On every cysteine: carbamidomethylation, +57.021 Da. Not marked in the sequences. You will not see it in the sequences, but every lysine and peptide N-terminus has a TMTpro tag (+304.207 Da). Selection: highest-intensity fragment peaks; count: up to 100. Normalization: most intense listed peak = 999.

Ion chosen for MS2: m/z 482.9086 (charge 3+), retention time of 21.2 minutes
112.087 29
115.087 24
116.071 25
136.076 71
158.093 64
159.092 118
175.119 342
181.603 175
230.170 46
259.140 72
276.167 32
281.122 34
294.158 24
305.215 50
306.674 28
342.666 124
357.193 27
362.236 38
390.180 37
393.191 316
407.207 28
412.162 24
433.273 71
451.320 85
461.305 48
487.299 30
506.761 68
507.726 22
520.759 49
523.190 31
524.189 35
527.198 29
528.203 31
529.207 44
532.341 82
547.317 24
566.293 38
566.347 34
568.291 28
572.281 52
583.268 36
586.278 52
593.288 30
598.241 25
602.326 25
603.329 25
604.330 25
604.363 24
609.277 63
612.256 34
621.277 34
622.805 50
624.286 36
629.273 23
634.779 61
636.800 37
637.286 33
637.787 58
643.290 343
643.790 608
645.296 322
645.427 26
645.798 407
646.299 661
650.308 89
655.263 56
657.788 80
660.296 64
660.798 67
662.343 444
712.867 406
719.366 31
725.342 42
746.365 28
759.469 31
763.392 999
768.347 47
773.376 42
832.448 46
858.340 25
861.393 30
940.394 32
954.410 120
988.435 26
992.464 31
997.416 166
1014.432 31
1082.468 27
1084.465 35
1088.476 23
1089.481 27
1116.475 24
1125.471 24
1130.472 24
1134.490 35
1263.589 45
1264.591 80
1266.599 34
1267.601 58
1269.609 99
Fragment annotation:
mz,ion
175.119,y1+
276.167,y2+
407.207,y3+
593.288,y4+
650.308,y5+
763.392,y6+
507.726,y9++
433.273,b1+
547.317,b3+
158.093,y1-NH3+
259.140,y2-NH3+
390.180,y3-NH3+
746.365,y6-NH3+
940.394,y8-NH3+
997.416,y9-NH3+
357.193,internal-LGW
112.087,imm(R-NH3)
159.092,imm(W)
305.215,tag ion
Top candidate: QGGDLGWMTR, carrying a sodium ion in place of a proton (+21.982 Da) at an undetermined site
Reliability: probable, 90%

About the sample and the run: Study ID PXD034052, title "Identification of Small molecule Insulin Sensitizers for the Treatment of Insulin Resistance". This sample is of Mus musculus origin. Digest: trypsin. The spectra come from Orbitrap Eclipse, and fragmentation was by HCD.